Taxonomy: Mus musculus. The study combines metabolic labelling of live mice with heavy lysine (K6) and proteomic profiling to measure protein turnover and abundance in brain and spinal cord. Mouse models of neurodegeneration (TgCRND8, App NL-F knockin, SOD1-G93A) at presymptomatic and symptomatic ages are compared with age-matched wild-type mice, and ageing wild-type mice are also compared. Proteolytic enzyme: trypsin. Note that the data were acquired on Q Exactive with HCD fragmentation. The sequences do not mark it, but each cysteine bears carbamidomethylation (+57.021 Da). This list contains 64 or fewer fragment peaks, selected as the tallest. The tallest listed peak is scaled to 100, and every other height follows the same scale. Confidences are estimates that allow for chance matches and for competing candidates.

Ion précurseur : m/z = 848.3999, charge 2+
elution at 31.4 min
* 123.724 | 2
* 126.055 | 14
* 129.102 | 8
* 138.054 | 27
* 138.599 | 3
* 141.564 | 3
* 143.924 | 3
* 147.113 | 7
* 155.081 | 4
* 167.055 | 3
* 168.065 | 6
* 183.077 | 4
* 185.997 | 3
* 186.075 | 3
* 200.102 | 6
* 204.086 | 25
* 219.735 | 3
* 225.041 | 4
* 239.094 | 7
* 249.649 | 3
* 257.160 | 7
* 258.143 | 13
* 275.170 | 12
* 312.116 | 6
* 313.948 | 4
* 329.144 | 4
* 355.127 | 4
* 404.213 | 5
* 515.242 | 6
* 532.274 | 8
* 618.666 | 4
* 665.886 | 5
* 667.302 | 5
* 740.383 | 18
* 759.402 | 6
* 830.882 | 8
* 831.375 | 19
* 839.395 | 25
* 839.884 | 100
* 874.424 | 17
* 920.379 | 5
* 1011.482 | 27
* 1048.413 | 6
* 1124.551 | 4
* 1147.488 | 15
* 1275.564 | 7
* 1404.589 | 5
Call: QAEENLHDQVQEQK [very high]
Explained intensity: 61% | Backbone bonds with an ion: 9 of 13 | Source protein: Early endosome antigen 1 (Eea1, Q8BL66) | Taxon: Mus musculus | Residues the ladder does not order: Q1-A2, E4-L6, Q9-V10
Peaks accounted for: y1 (147.113), y2 (275.170), y3 (404.213), y4 (532.274), y6 (759.402), y7 (874.424), y8 (1011.482), b2 (200.102), b3 (329.144), y1-H2O (129.102), y2-H2O (257.160), y2-NH3 (258.143), y4-NH3 (515.242), b2-NH3 (183.077), b3-NH3 (312.116), b6-H2O (667.302), b8-NH3 (920.379), b10-NH3 (1147.488), b11-NH3 (1275.564), b12-NH3 (1404.589), precursor-H2O++ (839.395), precursor-NH3++ (839.884)